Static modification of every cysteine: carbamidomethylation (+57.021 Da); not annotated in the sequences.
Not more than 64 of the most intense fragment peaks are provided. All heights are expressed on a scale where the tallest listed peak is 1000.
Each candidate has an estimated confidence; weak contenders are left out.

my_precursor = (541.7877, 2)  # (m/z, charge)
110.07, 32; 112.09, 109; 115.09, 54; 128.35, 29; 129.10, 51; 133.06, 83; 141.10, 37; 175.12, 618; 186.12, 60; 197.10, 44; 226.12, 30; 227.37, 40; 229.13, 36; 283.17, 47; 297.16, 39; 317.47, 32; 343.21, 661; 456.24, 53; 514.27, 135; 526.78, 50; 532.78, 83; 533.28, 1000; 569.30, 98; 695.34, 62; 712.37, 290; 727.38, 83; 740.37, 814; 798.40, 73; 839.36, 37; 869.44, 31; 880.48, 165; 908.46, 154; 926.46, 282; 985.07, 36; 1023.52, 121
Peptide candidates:
* RGAAASPEPAR (0.99)
Elemental formula: C44H75N17O15
Calculated monoisotopic mass: 1081.5629 Da
Error: -1.9 ppm
Explained intensity: 82%
Protein's organism: Homo sapiens
Precursor neutral mass: 1081.561 Da
Order taken from the database: A5-S6, P7-E8, P9-A10
Annotated peaks: parent-NH3++ = 533.28, b8+ = 740.37, y3+ = 343.21, y1+ = 175.12, a8+ = 712.37, y10+ = 926.46, b10+ = 908.46, b6+ = 514.27, imm R-NH3 = 112.09, y5+ = 569.30, y7+ = 727.38, parent-H2O++ = 532.78, y8+ = 798.40, b2-NH3+ = 197.10, b7-H2O++ = 297.16, y2-NH3+ = 229.13, y9+ = 869.44

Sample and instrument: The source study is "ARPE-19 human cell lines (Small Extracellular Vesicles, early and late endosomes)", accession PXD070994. The material is from Homo sapiens. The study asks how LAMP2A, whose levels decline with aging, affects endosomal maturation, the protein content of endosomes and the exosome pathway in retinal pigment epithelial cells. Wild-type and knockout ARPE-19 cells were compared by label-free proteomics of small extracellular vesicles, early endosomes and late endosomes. Enzymatic digestion was performed using trypsin. Spectra were acquired on Q Exactive HF.